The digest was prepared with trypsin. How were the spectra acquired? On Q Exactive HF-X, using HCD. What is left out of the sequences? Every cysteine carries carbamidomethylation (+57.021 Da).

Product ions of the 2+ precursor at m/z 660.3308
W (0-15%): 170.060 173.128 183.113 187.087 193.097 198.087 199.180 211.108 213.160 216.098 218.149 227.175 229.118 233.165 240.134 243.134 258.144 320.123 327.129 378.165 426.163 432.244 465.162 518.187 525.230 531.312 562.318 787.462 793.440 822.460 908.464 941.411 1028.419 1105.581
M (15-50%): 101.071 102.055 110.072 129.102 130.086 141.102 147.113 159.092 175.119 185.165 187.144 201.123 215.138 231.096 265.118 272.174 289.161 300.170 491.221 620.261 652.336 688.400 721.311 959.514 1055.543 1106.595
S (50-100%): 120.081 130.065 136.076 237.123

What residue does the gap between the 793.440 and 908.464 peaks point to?
Measured gap 115.024 versus residue mass 115.027: a match to aspartate (D).

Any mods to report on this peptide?
No modifications to list.

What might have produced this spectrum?
TYFDYVVVDAK (confident)

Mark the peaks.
{"imm. F": 120.08, "y1-H2O": 129.10, "y1-NH3": 130.09, "imm. Y": 136.08, "y1": 147.11, "y2-NH3": 201.12, "y2": 218.15, "a2": 237.12, "b2": 265.12, "int DYV": 378.17, "int YFD": 426.16, "y4": 432.24, "int FDYV": 525.23, "y5": 531.31, "y7": 793.44, "y8": 908.46, "y9": 1055.54}